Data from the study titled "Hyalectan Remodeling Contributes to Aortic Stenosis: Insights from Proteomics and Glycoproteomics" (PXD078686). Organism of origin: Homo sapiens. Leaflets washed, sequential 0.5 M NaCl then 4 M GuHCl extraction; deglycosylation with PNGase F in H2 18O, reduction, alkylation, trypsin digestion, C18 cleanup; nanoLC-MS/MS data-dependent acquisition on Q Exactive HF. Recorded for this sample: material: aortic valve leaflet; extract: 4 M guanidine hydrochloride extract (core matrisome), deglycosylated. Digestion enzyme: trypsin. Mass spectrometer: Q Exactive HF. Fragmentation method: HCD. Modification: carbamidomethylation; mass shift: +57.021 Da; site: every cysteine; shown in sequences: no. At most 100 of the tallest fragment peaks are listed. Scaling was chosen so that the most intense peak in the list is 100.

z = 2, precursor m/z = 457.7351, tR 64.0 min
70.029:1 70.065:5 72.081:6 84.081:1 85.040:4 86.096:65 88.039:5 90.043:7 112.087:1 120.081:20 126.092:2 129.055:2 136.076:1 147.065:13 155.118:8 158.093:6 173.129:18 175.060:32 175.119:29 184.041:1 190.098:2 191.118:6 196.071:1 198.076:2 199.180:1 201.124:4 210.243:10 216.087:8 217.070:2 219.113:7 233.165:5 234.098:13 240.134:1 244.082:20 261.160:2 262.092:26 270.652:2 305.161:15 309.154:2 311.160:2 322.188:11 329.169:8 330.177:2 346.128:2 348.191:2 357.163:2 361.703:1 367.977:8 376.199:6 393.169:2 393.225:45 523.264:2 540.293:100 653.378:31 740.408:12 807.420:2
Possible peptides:
* SSSILDHR - 0.90
Share of listed intensity explained: 46%; Cleavages seen: 4 of 7; Species: Homo sapiens; Stretches of unproven order: L5-H7
Peak assignments: 86.096 immonium L/I | 88.039 immonium D | 112.087 immonium R-NH3 | 158.093 y1-NH3 | 173.129 int. SI-CO | 175.119 y1 | 201.124 int. SI | 270.652 y4²⁺ | 361.703 y6-H2O²⁺ | 523.264 y4-NH3 | 540.293 y4 | 653.378 y5 | 740.408 y6